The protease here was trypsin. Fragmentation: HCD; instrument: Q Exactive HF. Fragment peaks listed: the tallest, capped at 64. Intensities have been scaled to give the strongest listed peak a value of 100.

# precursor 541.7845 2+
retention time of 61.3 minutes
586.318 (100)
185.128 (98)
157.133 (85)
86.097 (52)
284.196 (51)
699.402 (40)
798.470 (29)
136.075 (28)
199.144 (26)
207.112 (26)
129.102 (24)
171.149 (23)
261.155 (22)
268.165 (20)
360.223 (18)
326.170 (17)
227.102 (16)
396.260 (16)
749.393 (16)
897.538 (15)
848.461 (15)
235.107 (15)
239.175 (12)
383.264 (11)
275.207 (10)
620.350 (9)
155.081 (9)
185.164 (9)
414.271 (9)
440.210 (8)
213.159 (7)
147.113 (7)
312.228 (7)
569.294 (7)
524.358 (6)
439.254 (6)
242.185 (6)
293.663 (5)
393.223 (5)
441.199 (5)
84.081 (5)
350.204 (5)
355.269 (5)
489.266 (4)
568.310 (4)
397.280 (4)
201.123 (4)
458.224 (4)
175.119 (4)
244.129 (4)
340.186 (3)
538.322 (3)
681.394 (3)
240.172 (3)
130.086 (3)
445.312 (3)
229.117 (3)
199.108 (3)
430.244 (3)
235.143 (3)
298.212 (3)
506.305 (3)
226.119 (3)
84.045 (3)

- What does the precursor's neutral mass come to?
  1081.554 Da [(m/z − 1.00728) × 2].

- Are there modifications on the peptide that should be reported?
  No, there is none to report.

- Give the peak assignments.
  86.097 (imm L/I), 136.075 (imm Y), 207.112 (a2), 749.393 (y6), 848.461 (y7), 235.107 (b2), 620.350 (y5), 393.223 (y3), 175.119 (y1), 506.305 (y4), 84.045 (imm E-H2O)

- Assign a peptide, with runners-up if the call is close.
  1. AYVENIFAR [99%]
Looks chimeric with: ALVVLPEVNK (2+), giving 147.113 (y1), 185.128 (b2), 261.155 (y2), 284.196 (b3), 360.223 (y3), 383.264 (b4), 489.266 (y4), 586.318 (y5), 699.402 (y6), 798.470 (y7), 897.538 (y8)